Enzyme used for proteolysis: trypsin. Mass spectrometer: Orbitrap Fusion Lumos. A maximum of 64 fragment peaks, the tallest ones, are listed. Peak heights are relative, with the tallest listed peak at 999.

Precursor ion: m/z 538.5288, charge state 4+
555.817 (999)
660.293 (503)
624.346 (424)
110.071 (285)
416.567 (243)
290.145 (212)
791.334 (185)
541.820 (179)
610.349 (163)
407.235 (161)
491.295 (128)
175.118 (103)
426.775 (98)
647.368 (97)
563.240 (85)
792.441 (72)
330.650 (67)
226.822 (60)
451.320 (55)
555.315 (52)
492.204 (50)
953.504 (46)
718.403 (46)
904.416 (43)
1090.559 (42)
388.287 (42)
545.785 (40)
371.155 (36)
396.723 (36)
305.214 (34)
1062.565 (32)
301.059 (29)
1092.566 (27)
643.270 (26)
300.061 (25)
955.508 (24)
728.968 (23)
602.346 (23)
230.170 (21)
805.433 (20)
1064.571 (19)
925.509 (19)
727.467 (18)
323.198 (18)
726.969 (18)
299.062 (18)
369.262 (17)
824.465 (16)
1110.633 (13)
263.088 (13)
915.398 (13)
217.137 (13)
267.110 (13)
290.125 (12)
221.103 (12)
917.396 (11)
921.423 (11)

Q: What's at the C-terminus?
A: Arginine, R.

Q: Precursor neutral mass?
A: With 1.00728 as the proton mass, (m/z − 1.00728) × 4 = 2150.086 Da.

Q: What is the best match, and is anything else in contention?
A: [TMTpro]-K[TMTpro]DEEHIMPASDDR
Confidence in the match: 99%

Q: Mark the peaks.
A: 175.12 is y1, 290.15 is y2, 492.20 is y4, 563.24 is y5, 660.29 is y6, 330.65 is y6++, 791.33 is y7, 904.42 is y8, 369.26 is b1++, 426.78 is b2++, 491.30 is b3++, 1110.63 is b4, 555.82 is b4++, 624.35 is b5++, 416.57 is b5+++, 643.27 is y6-NH3, 267.11 is internal-EH, 371.16 is internal-PASD, 110.07 is Imm-H, 305.21 is whole tag

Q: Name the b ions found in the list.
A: b1, b2, b3, b4 and b5.

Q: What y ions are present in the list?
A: y1, y2, y4, y5, y6, y7 and y8.